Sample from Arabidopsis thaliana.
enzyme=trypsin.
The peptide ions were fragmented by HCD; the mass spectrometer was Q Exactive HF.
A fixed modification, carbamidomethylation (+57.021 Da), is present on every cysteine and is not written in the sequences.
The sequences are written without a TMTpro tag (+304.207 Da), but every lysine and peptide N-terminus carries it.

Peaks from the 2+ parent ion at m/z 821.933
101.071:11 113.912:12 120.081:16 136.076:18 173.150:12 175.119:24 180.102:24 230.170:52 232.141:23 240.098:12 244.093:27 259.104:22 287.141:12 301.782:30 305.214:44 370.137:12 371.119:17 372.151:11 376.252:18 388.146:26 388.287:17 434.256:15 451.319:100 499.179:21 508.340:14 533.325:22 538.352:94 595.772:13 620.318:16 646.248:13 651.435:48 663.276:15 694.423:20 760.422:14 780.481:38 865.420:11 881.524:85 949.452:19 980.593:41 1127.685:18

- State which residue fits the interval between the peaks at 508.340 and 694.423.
  The gap amounts to 186.083; the matching residue is tryptophan (W) at residue mass 186.079.

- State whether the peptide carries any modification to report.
  Modifications to report: none.

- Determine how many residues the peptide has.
  9 amino acid residues.

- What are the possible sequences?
  ADEVDDWGK (confidence 0.99)

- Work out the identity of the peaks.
  y1 +K (451.319), y2 +G (508.340), y3 +W (694.423), b1 +A (376.252), b3 +DE (620.318), b6 +VDD (949.452), whole tag (305.214)

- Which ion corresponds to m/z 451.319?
  mz=451.319; ion=y1; description=the last residue (K), charge 1+

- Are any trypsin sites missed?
  No.

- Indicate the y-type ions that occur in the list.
  y1, y2 and y3.